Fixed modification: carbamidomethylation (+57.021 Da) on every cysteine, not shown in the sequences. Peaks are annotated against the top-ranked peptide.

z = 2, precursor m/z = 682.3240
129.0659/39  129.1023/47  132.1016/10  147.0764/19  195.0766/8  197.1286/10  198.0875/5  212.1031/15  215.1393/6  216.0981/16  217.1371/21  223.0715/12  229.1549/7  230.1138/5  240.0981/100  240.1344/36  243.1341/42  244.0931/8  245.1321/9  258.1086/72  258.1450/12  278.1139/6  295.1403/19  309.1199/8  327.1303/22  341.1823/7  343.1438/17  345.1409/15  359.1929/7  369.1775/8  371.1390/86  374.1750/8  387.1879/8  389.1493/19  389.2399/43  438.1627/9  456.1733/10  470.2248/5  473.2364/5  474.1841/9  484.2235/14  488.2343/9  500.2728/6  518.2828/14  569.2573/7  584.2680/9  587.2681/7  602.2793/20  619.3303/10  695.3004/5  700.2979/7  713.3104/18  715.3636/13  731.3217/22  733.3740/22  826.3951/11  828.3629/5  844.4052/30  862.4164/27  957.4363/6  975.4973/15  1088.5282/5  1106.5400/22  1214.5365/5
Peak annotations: 132.1016 (y1 +L); 389.2399 (y3 +KE); 518.2828 (y4 +E); 619.3303 (y5 +T); 733.3740 (y6 +N); 862.4164 (y7 +E); 975.4973 (y8 +L); 1106.5400 (y9 +M); 258.1086 (b2 +EQ); 389.1493 (b3 +M); 243.1341 (y2-H2O); 500.2728 (y4-H2O); 715.3636 (y6-H2O); 844.4052 (y7-H2O); 1088.5282 (y9-H2O); 240.0981 (b2-H2O); 371.1390 (b3-H2O); 484.2235 (b4-H2O); 828.3629 (b7-H2O); 1214.5365 (b10-H2O); 230.1138 (a2); 198.0875 (NT-H2O internal); 216.0981 (NT internal); 217.1371 (ML-CO internal); 240.1344 (EK-H2O internal); 244.0931 (EN internal); 245.1321 (ML internal); 258.1450 (EK internal); 327.1303 (ENT-H2O internal); 341.1823 (TEK-H2O internal); 345.1409 (ENT internal); 359.1929 (TEK internal); 369.1775 (EKE-H2O internal); 374.1750 (MLE internal); 387.1879 (EKE internal); 473.2364 (NTEK internal); 474.1841 (ENTE internal); 488.2343 (TEKE internal)
Best match: EQMLENTEKEL [firm]
Modifications: none | Formula: C56H94N14O23S | Calculated monoisotopic mass: 1362.6337 Da | Precursor error: -0.2 ppm | Explained intensity: 69% | Cleavages seen: 8 of 10 | Source protein: Protein MAK16 homolog (C16A3.6, Q18035) | Measured neutral mass: 1362.633 Da

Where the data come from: The analysed material came from Caenorhabditis elegans. Sample conditions: strain: syp-4::ha(ie29); gfp::cosa-1(meIs8); genotype: HA-tagged SYP-4, GFP-tagged COSA-1; material: meiotic nuclei from germline; time: young adult (48 hours after L1); medium: peptone-enriched nematode growth medium with E. coli OP50; treatment: bait: anti-HA antibody (SYP-4::HA); extract: anti-HA immunoprecipitation, in-gel digestion. Peptides were generated by digestion with chymotrypsin.